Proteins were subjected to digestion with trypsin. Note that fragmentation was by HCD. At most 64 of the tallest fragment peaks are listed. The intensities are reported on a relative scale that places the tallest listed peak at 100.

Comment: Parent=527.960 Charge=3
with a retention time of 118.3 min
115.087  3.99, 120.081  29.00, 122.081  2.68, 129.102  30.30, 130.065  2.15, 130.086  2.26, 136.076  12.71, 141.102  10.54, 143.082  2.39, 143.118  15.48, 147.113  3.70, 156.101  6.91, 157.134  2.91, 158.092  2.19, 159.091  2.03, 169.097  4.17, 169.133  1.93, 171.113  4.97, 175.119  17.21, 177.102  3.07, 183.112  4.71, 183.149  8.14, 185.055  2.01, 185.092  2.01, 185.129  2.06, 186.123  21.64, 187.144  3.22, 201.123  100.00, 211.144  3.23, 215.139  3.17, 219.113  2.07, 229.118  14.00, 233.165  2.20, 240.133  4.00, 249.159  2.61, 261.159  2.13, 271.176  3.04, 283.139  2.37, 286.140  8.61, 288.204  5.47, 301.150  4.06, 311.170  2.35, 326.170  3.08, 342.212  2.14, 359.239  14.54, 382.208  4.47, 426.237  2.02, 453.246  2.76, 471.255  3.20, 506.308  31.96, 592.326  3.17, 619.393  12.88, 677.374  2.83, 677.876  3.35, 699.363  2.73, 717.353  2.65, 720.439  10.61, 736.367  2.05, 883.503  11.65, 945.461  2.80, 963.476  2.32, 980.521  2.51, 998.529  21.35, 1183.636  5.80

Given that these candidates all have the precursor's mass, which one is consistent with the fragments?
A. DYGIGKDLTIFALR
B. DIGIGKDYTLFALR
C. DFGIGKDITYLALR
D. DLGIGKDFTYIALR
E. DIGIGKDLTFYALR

(B)
A count of matched b and y ions gives 7 for A, 15 for B, 3 for C, 11 for D and 11 for E.

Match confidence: firm
Assigned peaks: F immonium 120.081 | Y immonium 136.076 | int. IG-CO 143.118 | int. AL-CO 157.134 | y1-NH3 158.092 | int. IG 171.113 | y1 175.119 | int. AL 185.129 | int. GK 186.123 | int. TL-CO 187.144 | a2 201.123 | int. TL 215.139 | int. FA 219.113 | b2 229.118 | int. LF-CO 233.165 | int. LF 261.159 | y2-NH3 271.176 | b3 286.140 | y2 288.204 | int. GKD 301.150 | y3-NH3 342.212 | y3 359.239 | y4 506.308 | y10++ 592.326 | y5 619.393 | y12++ 677.374 | y12++ 13C 677.876 | b7 699.363 | y6 720.439 | y7 883.503 | b9-H2O 945.461 | b9 963.476 | y8-H2O 980.521 | y8 998.529 | y10 1183.636